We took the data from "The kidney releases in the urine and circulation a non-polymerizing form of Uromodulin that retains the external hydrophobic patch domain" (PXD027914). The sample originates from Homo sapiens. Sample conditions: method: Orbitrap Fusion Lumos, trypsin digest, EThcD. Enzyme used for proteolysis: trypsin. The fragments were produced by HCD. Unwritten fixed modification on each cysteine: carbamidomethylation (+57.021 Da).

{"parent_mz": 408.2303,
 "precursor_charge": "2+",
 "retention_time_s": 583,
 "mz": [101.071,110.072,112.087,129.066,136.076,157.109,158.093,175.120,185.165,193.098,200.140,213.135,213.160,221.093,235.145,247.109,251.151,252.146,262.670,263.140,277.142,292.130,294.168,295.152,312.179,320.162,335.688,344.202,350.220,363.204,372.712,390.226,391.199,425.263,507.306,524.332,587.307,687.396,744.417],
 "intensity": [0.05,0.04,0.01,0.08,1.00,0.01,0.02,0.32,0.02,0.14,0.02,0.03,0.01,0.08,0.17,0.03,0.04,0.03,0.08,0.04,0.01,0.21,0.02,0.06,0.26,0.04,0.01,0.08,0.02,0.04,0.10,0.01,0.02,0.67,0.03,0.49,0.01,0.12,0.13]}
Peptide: AGYVLHR
Certainty: confident, 99%
Modified residues: none; Theoretical neutral mass: 814.4450 Da; Bonds covered: 6 of 6; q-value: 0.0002; Observed mass: 814.446 Da; Stretches of unproven order: none
Peak labels:
175.12: y1
312.18: y2
425.26: y3
524.33: y4
262.67: y4(2+)
687.40: y5
344.20: y5(2+)
744.42: y6
372.71: y6(2+)
129.07: b2
292.13: b3
391.20: b4
157.11: y1-H2O
158.09: y1-NH3
294.17: y2-H2O
295.15: y2-NH3
507.31: y4-NH3
335.69: y5-NH3(2+)
101.07: a2
363.20: a4
185.17: internal VL-CO
193.10: internal GY-CO
213.16: internal VL
221.09: internal GY
235.15: internal YV-CO
251.15: internal LH
263.14: internal YV
320.16: internal GYV
350.22: internal VLH
110.07: immonium H
112.09: immonium R-NH3
136.08: immonium Y